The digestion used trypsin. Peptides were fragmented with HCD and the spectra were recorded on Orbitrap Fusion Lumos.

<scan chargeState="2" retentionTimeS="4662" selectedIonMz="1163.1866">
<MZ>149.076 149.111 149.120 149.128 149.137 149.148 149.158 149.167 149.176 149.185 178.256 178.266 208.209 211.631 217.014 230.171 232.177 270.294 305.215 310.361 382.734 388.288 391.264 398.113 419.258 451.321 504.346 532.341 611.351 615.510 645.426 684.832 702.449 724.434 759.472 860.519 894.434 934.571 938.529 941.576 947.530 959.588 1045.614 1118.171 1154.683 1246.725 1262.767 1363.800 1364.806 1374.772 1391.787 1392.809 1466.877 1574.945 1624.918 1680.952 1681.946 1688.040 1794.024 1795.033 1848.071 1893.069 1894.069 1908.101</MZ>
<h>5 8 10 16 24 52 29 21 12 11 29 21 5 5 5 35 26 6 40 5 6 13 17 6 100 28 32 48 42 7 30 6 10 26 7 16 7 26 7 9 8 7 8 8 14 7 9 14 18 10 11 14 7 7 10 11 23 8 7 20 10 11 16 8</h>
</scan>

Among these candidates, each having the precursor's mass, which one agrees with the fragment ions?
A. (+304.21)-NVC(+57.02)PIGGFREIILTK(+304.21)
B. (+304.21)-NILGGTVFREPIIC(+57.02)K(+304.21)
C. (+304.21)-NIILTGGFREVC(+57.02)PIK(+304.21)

Answer: B
b and y ions matched in the spectrum: 2 for A, 15 for B and 6 for C.

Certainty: 0.99
Peak identities: y1 (451.32); y2 (611.35); y3 (724.43); y5 (934.57); y12 (1680.95); y13 (1794.02); b1 (419.26); b2 (532.34); b3 (645.43); b4 (702.45); b5 (759.47); b6 (860.52); b7 (959.59); b9 (1262.77); b10 (1391.79); y6-H2O (1045.61); b7-H2O (941.58); b10-NH3 (1374.77); a1 (391.26); a2 (504.35); a10 (1363.80); p-NH3 2+ (1154.68); tag ion (305.22); a10 isotope (1364.81)